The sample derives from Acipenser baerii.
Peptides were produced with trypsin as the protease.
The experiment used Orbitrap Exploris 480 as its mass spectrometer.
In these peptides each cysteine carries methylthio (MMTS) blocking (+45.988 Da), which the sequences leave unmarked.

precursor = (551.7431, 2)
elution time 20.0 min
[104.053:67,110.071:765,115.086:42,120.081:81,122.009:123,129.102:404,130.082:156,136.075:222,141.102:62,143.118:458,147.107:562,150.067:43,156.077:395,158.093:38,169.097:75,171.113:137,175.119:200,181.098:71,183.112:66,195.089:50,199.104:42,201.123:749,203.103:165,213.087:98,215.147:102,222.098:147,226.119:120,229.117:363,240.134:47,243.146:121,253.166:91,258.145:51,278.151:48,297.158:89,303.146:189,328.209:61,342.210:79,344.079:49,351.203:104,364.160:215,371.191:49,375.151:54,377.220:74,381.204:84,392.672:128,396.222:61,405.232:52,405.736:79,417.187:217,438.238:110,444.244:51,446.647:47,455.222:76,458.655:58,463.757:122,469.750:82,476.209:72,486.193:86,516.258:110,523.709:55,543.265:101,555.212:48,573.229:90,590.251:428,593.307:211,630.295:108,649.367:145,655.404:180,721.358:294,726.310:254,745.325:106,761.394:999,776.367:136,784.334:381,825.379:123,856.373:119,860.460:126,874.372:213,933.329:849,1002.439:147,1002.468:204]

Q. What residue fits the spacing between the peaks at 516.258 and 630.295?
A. Difference 114.037, in line with asparagine (N) (residue mass 114.043).

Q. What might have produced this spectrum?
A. VEEDNVNFH (prob. 99%)

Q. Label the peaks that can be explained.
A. imm. H (110.071); a(2) (201.123); y(1) (156.077); b(2) (229.117); y(3) (417.187); y(6)-H2O(2+) (364.160); y(7) (874.372); y(2) (303.146); y(7)-H2O (856.373); y(4) (516.258); y(5) (630.295); y(6) (745.325); imm. F (120.081)

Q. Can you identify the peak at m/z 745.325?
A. mz=745.325; ion=y(6); description=the last 6 residues (DNVNFH), charge 1+

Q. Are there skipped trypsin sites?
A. Count: 0.

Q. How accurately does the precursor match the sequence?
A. m/z calculated: 551.7436. Resulting error: -1.0 ppm.